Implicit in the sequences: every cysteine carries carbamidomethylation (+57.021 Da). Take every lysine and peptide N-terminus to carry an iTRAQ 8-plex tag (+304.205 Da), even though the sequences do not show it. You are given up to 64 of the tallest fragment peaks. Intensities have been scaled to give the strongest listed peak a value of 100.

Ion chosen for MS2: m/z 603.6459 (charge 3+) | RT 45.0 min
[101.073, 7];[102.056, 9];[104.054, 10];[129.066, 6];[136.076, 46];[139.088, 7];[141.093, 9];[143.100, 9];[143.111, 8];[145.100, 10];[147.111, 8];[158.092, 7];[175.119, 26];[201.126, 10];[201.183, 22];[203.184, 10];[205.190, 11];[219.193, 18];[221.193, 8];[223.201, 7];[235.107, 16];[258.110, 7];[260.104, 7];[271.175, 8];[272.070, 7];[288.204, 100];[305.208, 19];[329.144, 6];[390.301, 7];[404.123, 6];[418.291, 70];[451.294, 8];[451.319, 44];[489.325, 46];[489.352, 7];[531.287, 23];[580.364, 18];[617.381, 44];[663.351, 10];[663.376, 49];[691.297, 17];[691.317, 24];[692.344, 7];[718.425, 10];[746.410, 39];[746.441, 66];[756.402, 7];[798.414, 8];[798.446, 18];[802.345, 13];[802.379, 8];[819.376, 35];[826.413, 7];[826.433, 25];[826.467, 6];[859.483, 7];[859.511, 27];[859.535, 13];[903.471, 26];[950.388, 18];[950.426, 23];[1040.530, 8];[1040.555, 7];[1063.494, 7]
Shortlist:
#1 LAQELMQCGADLR (confidence 0.99)
Monoisotopic mass: 1807.9227 Da | Bonds covered: 10 of 12 | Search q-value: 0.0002 | Precursor neutral mass: 1807.916 Da | Order not fixed by the main ion series: G9-D11
Peak labels: imm(E) at 102.056; imm(M) at 104.054; internal-GA at 129.066; y1-NH3 at 158.092; y1 at 175.119; internal-QE at 258.110; internal-MQ at 260.104; y2-NH3 at 271.175; y2 at 288.204; internal-AQE at 329.144; a1 at 390.301; internal-CGAD at 404.123; b1 at 418.291; b2 at 489.325; y5 at 531.287; b3 at 617.381; y6 at 691.317; b4 at 746.441; y7-NH3 at 802.345; y7 at 819.376; b5 at 859.511; y8 at 950.426; y9 at 1063.494

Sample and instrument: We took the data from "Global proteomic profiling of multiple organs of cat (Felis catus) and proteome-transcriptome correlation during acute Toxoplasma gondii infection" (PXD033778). Sample species: Felis catus. Conditions of this sample: time: 7 days post-infection. Digestion: trypsin. The instrument used was TripleTOF 5600.